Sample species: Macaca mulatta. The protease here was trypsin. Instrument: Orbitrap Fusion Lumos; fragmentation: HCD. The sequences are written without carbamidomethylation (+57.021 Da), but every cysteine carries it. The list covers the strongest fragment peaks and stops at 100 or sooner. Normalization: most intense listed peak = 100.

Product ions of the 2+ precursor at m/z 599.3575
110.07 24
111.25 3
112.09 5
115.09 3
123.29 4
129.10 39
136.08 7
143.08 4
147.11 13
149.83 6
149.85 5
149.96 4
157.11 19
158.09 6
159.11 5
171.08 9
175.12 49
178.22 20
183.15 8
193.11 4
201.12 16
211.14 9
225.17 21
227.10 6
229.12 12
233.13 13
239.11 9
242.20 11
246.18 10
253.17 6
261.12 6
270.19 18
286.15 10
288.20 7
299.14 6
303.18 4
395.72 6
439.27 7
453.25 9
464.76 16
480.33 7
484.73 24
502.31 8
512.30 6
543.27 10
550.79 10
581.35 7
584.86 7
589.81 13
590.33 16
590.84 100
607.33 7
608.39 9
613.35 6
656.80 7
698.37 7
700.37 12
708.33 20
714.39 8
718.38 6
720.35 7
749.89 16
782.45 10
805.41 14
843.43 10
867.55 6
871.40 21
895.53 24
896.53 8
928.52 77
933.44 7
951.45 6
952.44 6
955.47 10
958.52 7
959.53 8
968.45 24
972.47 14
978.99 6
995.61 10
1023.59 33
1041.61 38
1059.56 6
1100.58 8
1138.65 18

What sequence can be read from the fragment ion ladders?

Precursor m/z 599.3575, charge 2+, neutral mass 1196.700 Da.

y ladder, read from the C-terminal end, beginning with water plus a proton (19.018):
y1 175.12: +156.10 = R
y2 303.18: +128.06 = Q
y 590.33: +287.15 = maybe M + R; order not shown
y 718.38: +128.05 = Q
y 928.52: +210.14 = maybe L/I + P; order not shown
y 1041.61: +113.09 = L/I
Interval from the last y ion to the full peptide (MH+): 156.10 = R

b ladder, starting at 1.007 for a proton, read from the N-terminus:
b2 270.19: +269.18 = maybe L/I + R; order not shown
b4 480.33: +210.14 = maybe L/I + P; order not shown
b5 608.39: +128.06 = Q
b7 782.45: +174.06 = a mass that would fit S + S
b8 895.53: +113.08 = L/I
b9 1023.59: +128.06 = Q
Gap from the last b ion to MH+ - H2O: 156.11 = R

Together the steps give RL[210.14 Da]Q[174.06 Da]LQR, with each open stretch written as its mass. Mass does not tell L from I, so L stands for either.

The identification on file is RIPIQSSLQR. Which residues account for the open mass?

The gap of 210.14 is PI, calculated 210.137.
The gap of 174.06 is SS, calculated 174.064.
The peptide's calculated mass is 1196.699 Da.

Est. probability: 99%
Peak identities: 175.12 y1; 303.18 y2; 590.33 y5; 718.38 y6; 928.52 y8; 464.76 y8^2; 1041.61 y9; 270.19 b2; 480.33 b4; 608.39 b5; 782.45 b7; 895.53 b8; 1023.59 b9; 512.30 b9^2; 157.11 y1-18; 158.09 y1-17; 286.15 y2-17; 700.37 y6-18; 253.17 b2-17; 439.27 b8-18^2; 242.20 a2; 867.55 a8; 995.61 a9; 590.84 prec-17^2; 183.15 int(IP-28); 201.12 int(SL); 211.14 int(IP); 112.09 imm R-17